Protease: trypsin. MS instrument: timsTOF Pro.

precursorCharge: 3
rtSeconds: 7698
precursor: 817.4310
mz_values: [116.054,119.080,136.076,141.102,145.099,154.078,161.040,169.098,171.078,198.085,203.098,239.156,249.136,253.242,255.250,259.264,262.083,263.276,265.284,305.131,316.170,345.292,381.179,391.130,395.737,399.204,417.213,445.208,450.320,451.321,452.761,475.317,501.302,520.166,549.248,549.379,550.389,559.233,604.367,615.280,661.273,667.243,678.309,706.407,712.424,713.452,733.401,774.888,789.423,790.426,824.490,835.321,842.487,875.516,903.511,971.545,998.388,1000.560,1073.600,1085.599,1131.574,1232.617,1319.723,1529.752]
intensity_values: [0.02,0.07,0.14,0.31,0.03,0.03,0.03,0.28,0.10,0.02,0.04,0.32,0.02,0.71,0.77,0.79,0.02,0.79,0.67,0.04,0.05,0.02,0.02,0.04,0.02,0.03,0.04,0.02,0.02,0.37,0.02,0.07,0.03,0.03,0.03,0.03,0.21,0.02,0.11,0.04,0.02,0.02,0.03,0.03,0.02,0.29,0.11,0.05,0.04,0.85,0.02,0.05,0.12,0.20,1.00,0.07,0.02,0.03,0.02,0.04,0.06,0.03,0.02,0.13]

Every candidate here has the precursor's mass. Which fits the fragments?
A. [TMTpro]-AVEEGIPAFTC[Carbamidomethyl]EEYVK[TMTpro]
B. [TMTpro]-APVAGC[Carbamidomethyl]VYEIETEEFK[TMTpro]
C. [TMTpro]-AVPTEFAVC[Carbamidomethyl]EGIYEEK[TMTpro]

Candidate A: [TMTpro]-AVEEGIPAFTC[Carbamidomethyl]EEYVK[TMTpro]. The b and y ion matches total 14 for A, 1 for B and 2 for C.

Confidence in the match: 0.99
Fragment matches: 451.321: y1 +K[TMTpro] | 550.389: y2 +V | 713.452: y3 +Y | 842.487: y4 +E | 971.545: y5 +E | 1131.574: y6 +C[Carbamidomethyl] | 1232.617: y7 +T | 475.317: b2 +[TMTpro]-AV | 604.367: b3 +E | 733.401: b4 +E | 790.426: b5 +G | 903.511: b6 +I | 1000.560: b7 +P | 1319.723: b10 +AFT | 824.490: y4-H2O | 1529.752: y10-H2O | 875.516: a6 | 391.130: internal TC[Carbamidomethyl]E | 417.213: internal PAFT | 136.076: imm(Y)